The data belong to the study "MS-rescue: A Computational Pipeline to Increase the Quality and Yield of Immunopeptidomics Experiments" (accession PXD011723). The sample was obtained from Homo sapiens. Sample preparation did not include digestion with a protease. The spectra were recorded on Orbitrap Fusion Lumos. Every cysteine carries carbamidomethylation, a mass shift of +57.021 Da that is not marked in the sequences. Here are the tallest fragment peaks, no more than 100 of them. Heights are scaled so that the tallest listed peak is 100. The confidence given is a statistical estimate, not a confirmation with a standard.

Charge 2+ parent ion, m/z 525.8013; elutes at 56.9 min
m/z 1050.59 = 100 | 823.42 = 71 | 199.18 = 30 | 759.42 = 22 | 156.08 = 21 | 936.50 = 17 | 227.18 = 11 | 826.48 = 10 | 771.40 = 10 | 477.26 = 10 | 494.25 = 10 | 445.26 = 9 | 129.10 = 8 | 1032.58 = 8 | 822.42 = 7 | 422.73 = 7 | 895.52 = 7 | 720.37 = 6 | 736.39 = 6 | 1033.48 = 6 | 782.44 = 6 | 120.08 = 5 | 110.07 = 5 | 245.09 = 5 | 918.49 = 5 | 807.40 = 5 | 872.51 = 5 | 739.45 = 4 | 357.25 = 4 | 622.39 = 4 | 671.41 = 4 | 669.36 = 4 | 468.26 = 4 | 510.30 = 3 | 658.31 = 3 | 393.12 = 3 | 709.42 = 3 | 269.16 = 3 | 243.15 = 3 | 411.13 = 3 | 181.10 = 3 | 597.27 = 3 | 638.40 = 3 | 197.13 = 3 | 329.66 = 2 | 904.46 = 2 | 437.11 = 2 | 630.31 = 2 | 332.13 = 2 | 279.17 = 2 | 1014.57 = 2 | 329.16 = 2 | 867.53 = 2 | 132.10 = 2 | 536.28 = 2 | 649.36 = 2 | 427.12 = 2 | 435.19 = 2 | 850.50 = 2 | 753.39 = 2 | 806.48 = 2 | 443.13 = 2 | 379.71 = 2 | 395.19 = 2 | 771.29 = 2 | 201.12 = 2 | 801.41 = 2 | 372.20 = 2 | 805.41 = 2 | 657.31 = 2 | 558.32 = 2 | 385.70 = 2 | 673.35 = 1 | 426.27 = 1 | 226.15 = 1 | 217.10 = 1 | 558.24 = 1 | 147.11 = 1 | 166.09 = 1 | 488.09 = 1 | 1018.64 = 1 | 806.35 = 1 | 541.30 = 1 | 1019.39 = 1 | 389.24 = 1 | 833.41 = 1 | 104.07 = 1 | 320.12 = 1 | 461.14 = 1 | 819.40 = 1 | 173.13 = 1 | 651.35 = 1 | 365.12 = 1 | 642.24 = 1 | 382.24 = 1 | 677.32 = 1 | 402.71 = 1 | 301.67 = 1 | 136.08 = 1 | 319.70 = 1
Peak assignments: y1 = 156.08; y2 = 269.16; y3 = 382.24; y4 = 510.30; y5 = 638.40; y5(2+) = 319.70; y6 = 739.45; y7 = 826.48; b5 = 541.30; b6 = 669.36; b7 = 782.44; b8 = 895.52; b4-18 = 395.19; b6-18 = 651.35; a2 = 197.13; a8 = 867.53; p = 1050.59; imm(H) = 110.07
Candidate peptides:
1) [-17.0265]-QISTKQLLH: 90%
Chemical formula: C47H79N13O14 | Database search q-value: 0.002 | Protein match: Protocadherin Fat 1 (FAT1, Q14517) | Residues: 3705-3713